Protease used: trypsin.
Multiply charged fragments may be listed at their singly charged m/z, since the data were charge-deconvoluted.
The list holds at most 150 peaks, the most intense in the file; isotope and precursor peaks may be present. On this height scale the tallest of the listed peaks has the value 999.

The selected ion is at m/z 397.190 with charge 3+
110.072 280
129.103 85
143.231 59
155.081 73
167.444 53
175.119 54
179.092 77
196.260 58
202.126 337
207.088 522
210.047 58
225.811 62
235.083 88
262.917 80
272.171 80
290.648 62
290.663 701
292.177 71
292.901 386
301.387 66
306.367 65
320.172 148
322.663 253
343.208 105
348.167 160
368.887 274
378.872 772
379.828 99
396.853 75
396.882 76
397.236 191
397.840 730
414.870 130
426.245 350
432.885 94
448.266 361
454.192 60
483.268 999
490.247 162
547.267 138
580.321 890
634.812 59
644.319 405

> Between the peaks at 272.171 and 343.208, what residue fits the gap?
The interval measures 71.037 and matches alanine (A), residue mass 71.037.

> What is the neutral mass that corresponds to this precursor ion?
1188.548 Da, found by subtracting 1.00728 from the m/z and multiplying the difference by 3.

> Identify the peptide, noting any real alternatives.
KLS[Phospho]HPGM[Oxidation]APR
Confidence: very high
Other candidates: none

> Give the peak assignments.
m/z 110.072: Imm-H
m/z 175.119: y1
m/z 272.171: y2
m/z 290.663: y6-CH4SO²⁺
m/z 322.663: y6²⁺
m/z 343.208: y3
m/z 426.245: y4-CH4SO
m/z 448.266: b4-H3PO4
m/z 483.268: y5-CH4SO
m/z 490.247: y4
m/z 547.267: y5
m/z 580.321: y6-CH4SO
m/z 644.319: y6

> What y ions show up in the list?
y1, y2, y3, y4, y5 and y6.

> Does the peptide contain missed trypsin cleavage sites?
Missed after K1; count 1.